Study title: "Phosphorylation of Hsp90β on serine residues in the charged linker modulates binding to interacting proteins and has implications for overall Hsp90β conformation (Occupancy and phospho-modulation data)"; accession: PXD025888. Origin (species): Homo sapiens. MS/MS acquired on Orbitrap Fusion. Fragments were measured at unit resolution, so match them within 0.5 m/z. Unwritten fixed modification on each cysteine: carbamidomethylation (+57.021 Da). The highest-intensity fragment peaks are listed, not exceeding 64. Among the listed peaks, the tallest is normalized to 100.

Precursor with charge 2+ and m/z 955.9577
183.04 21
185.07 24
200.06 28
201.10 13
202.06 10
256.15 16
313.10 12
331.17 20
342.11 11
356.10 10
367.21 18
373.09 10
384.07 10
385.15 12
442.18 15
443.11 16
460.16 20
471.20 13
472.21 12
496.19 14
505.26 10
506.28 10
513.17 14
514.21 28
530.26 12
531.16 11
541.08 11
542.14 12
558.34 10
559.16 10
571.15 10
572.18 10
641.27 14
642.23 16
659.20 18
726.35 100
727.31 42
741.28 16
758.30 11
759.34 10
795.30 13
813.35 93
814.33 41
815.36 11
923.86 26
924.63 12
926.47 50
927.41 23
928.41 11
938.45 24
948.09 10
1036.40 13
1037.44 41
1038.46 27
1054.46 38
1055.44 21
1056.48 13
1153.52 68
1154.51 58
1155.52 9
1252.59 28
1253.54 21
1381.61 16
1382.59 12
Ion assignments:
256.15 y2
385.15 y3
514.21 y4
726.35 y6
813.35 y7
926.47 y8
1054.46 y9
1153.52 y10
1252.59 y11
1381.61 y12
200.06 b2
530.26 b5
659.20 b6
758.30 b7
496.19 y4-H2O
795.30 y7-H2O
1037.44 y9-NH3
183.04 b2-NH3
384.07 b4-NH3
513.17 b5-NH3
641.27 b6-H2O
642.23 b6-NH3
741.28 b7-NH3
373.09 a4
727.31 y6 iso1
814.33 y7 iso1
927.41 y8 iso1
1038.46 y9-NH3 iso1
1055.44 y9 iso1
1154.51 y10 iso1
1253.54 y11 iso1
1382.59 y12 iso1
Proposed sequence: AQSNEEVVQLSPDEETK[Label:13C(6)15N(2)]
Estimated confidence: 99%
Elemental formula: C72[13C]6H127N19[15N]2O34
From protein: 2-5A-dependent ribonuclease (RNASEL, Q05823)
Location: 544-560
Species: Homo sapiens
Observed mass: 1909.901 Da